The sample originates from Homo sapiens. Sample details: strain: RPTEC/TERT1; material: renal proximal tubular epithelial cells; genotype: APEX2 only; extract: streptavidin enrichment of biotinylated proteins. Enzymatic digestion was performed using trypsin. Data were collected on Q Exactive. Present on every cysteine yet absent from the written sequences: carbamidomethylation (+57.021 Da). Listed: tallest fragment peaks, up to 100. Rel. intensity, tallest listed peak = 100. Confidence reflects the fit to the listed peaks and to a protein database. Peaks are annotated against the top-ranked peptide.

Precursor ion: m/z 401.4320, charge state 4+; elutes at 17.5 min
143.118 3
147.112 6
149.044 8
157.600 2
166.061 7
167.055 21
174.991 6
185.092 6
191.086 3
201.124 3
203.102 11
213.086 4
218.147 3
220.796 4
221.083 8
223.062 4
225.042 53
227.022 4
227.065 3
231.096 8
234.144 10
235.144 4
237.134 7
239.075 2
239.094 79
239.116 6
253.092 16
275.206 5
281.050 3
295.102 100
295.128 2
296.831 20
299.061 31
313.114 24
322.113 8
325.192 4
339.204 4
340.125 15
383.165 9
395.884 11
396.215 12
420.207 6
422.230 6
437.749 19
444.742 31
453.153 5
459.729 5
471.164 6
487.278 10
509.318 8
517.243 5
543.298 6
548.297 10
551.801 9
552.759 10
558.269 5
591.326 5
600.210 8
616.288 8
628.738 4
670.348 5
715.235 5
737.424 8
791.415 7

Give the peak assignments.
* 147.11 = y1
* 234.14 = y2
* 253.09 = b2
* 296.83 = y8^3
* 322.11 = b3-H2O
* 340.13 = b3
* 396.22 = y7^2
* 420.21 = y4
* 444.74 = y8^2
* 453.15 = b4-H2O
* 471.16 = b4
* 548.30 = y5
* 558.27 = y10-NH3^2
* 600.21 = b5
* 715.24 = b6
* 791.42 = y7

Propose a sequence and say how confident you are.
DHSMEDPDKKGESK
Posterior probability: 0.99

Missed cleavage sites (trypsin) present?
The enzyme failed to cut after K9 and K10, giving a count of 2.

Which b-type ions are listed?
b2, b3, b4, b5 and b6.

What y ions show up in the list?
y1, y2, y4, y5, y7 and y8.

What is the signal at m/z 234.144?
m/z: 234.144 | Ion: y2 | Description: the last 2 residues (SK), charge 1+